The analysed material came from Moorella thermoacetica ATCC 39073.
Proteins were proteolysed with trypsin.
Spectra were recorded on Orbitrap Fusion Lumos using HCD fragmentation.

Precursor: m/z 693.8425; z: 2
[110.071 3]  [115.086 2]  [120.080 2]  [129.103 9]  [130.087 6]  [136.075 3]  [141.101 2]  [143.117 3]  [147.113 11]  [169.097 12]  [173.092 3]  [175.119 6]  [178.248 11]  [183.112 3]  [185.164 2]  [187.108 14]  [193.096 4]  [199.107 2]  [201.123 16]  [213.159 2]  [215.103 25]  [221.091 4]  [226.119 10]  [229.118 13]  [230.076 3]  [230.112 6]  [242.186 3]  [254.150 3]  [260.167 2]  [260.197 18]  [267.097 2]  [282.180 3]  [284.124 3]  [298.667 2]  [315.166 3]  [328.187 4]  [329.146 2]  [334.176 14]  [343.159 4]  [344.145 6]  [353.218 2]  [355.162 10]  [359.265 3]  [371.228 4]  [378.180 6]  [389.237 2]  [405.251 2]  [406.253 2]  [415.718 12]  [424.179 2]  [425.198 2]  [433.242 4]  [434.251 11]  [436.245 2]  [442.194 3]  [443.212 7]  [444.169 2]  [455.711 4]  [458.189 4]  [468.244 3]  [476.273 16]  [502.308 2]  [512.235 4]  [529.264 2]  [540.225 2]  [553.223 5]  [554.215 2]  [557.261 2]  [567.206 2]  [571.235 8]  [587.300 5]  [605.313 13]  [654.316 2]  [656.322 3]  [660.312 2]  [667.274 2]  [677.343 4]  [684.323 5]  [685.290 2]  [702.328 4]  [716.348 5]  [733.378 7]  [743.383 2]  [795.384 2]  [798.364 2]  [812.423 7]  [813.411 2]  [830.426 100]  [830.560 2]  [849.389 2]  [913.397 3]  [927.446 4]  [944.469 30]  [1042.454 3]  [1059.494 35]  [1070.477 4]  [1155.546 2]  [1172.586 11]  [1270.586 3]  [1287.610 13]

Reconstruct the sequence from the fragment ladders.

Precursor: m/z 693.8425; charge: 2+; neutral mass: 1385.670 Da.

Take water plus a proton (19.018) as the start and read the y series from the C-terminus:
y1 147.113: +128.095 = K
y2 260.197: +113.084 = L/I
y3 389.237: +129.040 = E
y4 476.273: +87.036 = S
y5 605.313: +129.040 = E
y6 733.378: +128.065 = Q
y7 830.426: +97.048 = P
y8 944.469: +114.043 = N
y9 1059.494: +115.025 = D
y10 1172.586: +113.092 = L/I
y11 1287.610: +115.024 = D
MH+ - last y ion: 99.07 = V

Reading the b ions from the N-terminus, with a proton (1.007) as the start:
b2 215.103: +214.096 = possibly D + V (order not shown)
b3 328.187: +113.084 = L/I
b4 443.212: +115.025 = D
b5 557.261: +114.049 = N
b6 654.316: +97.055 = P

Match: VDLDNPQESELK, calculated mass 1385.667 Da. Note that the steps do not separate L from I.

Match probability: 0.99
Annotation:
mz,ion
129.10,y_1-H2O
130.09,y_1-NH3
147.11,y_1
187.11,a_2
201.12,internal DL-CO
215.10,b_2
226.12,internal PQ
229.12,internal DL
230.08,internal DN
242.19,y_2-H2O
260.20,y_2
328.19,b_3
343.16,internal LDN
344.15,internal DLD
355.16,internal PQE
371.23,y_3-H2O
389.24,y_3
415.72,y_7(2+)
425.20,b_4-H2O
442.19,internal PQES
443.21,b_4
458.19,internal DLDN
476.27,y_4
529.26,a_5
540.23,b_5-NH3
557.26,b_5
571.24,internal PQESE
587.30,y_5-H2O
605.31,y_5
654.32,b_6
684.32,internal PQESEL
716.35,y_6-NH3
733.38,y_6
812.42,y_7-H2O
813.41,y_7-NH3
830.43,y_7
927.45,y_8-NH3
944.47,y_8
1042.45,y_9-NH3
1059.49,y_9
1155.55,y_10-NH3
1172.59,y_10
1270.59,y_11-NH3
1287.61,y_11